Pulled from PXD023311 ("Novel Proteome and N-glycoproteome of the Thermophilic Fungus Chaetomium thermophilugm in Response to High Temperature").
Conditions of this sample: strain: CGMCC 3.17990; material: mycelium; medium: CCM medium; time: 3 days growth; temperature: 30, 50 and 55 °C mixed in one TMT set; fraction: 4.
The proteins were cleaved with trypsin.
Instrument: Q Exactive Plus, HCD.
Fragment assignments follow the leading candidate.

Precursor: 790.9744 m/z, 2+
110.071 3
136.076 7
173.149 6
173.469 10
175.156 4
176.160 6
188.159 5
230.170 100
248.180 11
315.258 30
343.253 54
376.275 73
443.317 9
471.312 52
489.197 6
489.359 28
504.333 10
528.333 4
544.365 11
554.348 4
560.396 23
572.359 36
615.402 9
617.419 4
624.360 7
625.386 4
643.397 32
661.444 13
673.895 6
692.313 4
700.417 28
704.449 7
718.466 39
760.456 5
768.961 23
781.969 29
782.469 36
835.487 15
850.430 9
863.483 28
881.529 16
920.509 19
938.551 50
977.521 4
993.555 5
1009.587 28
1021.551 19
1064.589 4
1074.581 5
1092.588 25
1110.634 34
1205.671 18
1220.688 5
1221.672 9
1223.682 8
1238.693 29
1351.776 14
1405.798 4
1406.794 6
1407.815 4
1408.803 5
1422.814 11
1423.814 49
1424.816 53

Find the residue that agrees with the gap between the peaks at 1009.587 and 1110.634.
The residue matching the gap of 101.047 is threonine (T), residue mass 101.048.

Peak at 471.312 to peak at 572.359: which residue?
The interval measures 101.047 and matches threonine (T), residue mass 101.048.

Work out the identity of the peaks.
376.28: y1, 489.36: y2, 560.40: y3, 661.44: y4, 718.47: y5, 881.53: y6, 938.55: y7, 1009.59: y8, 1110.63: y9, 1238.69: y10, 343.25: b1, 471.31: b2, 572.36: b3, 643.40: b4, 700.42: b5, 863.48: b6, 920.51: b7, 1021.55: b8, 1092.59: b9, 1205.67: b10, 1220.69: y10-H2O, 1221.67: y10-NH3, 554.35: b3-H2O, 625.39: b4-H2O, 1074.58: b9-H2O, 315.26: a1, 443.32: a2, 544.37: a3, 615.40: a4, 835.49: a6, 993.56: a8, 1064.59: a9, 781.97: prec-H2O(2+), 136.08: Y immonium, 230.17: cleaved tag, 782.47: prec-H2O(2+)+i

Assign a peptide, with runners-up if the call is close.
(tmt)-LQTAGYGTALK(tmt) (confidence 99%)